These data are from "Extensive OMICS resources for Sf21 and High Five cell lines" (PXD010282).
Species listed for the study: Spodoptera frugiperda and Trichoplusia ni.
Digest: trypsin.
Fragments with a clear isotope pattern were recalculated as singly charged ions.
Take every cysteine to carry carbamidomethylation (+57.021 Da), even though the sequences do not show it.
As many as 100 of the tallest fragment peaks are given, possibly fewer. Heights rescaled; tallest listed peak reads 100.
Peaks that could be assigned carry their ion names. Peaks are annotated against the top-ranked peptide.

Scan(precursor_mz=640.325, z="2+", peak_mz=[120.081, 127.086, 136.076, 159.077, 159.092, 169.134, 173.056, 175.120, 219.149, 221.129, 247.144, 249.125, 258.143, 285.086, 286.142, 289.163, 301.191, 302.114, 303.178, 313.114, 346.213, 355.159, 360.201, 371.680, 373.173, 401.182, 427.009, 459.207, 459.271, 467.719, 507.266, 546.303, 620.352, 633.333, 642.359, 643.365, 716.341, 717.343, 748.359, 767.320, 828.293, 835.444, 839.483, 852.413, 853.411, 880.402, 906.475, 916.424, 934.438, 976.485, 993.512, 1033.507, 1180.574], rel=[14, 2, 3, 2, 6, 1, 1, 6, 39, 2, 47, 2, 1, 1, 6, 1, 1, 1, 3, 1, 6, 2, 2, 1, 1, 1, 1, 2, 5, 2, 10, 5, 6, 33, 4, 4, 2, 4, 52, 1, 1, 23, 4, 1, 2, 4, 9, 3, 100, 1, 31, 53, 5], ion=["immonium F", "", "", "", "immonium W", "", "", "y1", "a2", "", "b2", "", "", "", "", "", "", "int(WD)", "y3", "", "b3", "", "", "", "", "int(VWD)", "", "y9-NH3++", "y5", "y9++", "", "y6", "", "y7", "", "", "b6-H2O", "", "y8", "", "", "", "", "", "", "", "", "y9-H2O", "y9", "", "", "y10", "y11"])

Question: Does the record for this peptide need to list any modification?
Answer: Nope.

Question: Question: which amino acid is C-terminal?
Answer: Residue: arginine (R).

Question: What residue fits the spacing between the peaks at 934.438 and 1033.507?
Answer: Difference 99.069, in line with valine (V) (residue mass 99.068).

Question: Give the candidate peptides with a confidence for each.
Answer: VFVWDSSGVGAR
Match confidence: 99%

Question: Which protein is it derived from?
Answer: Baculoviral IAP repeat-containing protein 6 isoform X1 (LOC118275459, A0A9R0DQ71, Spodoptera frugiperda), residues 76 to 87 (other genes whose proteins hold it: 1).

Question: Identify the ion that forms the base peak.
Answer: m/z 934.438 is assigned as y9, that is, the last 9 residues (WDSSGVGAR), charge 1+.